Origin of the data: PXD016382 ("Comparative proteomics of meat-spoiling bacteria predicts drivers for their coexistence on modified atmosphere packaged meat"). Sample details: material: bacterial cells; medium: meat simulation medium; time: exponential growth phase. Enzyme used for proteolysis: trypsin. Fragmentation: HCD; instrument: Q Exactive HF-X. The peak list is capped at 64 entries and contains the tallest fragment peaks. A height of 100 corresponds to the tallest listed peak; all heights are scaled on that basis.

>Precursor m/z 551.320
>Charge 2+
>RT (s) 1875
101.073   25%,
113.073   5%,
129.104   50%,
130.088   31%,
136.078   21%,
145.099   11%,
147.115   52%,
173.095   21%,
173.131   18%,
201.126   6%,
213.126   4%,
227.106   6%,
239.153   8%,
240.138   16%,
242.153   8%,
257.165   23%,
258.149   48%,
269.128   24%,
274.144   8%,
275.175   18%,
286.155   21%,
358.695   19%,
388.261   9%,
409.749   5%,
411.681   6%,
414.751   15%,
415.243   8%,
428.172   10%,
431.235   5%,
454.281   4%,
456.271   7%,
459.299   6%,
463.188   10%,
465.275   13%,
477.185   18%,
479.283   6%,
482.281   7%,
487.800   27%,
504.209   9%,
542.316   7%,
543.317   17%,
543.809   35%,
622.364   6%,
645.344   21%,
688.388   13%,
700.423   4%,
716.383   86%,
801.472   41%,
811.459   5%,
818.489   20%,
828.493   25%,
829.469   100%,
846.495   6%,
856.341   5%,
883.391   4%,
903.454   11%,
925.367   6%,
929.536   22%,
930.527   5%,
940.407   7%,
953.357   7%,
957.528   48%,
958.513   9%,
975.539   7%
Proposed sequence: TATPLDKVEK [0.90]
Elemental formula: C48H84N12O17 | Calculated mass: 1100.6077 Da | Matched intensity: 28% | Backbone bonds with an ion: 3 of 9 | Protein match: Uncharacterized protein (BTBSAS_100086, A0A1D2LGU7) | Observed mass: 1100.625 Da | Order taken from the database: T1-A2, P4-E9
Annotation: y1-H2O = 129.104 | y1-NH3 = 130.088 | a2 = 145.099 | y1 = 147.115 | b2 = 173.095 | y2-H2O = 258.149 | b3 = 274.144 | y7++ = 414.751 | y8-H2O++ = 456.271 | y8++ = 465.275 | precursor-H2O++ = 542.316 | y7 = 828.493 | y8 = 929.536